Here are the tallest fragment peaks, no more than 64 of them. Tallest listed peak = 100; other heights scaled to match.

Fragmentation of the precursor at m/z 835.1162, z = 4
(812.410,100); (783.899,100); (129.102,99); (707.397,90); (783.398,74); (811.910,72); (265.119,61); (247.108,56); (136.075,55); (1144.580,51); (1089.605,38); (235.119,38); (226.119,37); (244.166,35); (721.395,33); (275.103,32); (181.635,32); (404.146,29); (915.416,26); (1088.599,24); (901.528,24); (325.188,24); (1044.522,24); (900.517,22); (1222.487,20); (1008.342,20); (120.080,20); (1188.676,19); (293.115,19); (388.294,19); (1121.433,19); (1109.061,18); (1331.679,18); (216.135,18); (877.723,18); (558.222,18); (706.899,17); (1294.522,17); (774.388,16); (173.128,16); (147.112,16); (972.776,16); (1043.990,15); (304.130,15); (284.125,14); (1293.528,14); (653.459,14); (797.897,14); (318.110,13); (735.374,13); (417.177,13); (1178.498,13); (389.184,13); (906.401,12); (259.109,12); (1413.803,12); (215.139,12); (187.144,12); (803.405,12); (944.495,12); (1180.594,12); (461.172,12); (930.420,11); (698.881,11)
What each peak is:
y(1) +K: 147.112
y(3) +KL: 388.294
y(11): 1331.679
y(13) 2+ +PH: 783.398
y(21) 3+: 877.723
y(22) 3+ +L: 915.416
y(24) 3+ +AT: 972.776
b(2) +EY: 293.115
y(1)-H2O: 129.102
y(13)-H2O 2+: 774.388
y(19)-NH3 2+: 1178.498
b(2)-H2O: 275.103
b(3)-H2O: 404.146
a(2): 265.119
immonium F: 120.080
immonium Y: 136.075
y(13) 2+ isotope: 783.899
Match: EYEATLEEC(+57.02)C(+57.02)AK(+58.01)DDPHAC(+57.02)YSTVFDKLK
P(correct): 0.35
Alternatives: n/a

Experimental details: Sample organism: Mus musculus. Conditions of this sample: material: keratinocytes; genotype: Cre-inducible TurboID-MAP3K1 transgenic. Protein cleavage by trypsin. Instrument: Orbitrap Eclipse, HCD.